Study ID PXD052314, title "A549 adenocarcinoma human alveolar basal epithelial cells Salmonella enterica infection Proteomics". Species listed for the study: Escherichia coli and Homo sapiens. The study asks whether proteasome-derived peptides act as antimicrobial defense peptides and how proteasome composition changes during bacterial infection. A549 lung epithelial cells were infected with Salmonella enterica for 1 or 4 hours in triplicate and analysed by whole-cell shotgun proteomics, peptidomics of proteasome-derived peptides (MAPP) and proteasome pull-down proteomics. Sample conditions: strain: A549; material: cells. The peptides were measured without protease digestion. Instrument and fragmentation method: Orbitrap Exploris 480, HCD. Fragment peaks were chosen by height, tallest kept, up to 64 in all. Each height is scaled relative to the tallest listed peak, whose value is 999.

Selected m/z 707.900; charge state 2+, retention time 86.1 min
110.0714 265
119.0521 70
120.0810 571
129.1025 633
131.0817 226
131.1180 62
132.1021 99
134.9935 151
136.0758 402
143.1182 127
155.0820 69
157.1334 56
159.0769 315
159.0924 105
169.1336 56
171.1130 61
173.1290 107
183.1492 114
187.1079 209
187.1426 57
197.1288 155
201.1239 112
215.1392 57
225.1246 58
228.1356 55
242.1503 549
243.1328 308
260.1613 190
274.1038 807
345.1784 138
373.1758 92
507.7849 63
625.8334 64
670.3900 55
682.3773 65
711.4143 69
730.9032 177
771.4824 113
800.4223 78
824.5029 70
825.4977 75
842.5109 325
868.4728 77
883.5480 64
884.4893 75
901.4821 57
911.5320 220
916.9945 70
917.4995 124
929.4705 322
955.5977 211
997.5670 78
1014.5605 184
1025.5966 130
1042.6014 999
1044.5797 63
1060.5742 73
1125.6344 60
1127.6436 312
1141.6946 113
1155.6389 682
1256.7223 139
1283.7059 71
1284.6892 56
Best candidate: SADVSLARELLQL
Match probability: 99%
Next best: none
Modifications: none; Chemical formula: C61H107N17O21; Backbone bonds with an ion: 9 of 12; Organism: Homo sapiens; Neutral mass: 1413.785 Da
Annotated peaks:
131.0817: a2
132.1021: y1
159.0769: b2
242.1503: y2-H2O
243.1328: y2-NH3
260.1613: y2
274.1038: b3
345.1784: a4
373.1758: b4
800.4223: b8
824.5029: y7-H2O
842.5109: y7
929.4705: b9
955.5977: y8
1025.5966: y9-NH3
1127.6436: a11
1141.6946: y10
1155.6389: b11
1256.7223: y11
1283.7059: b12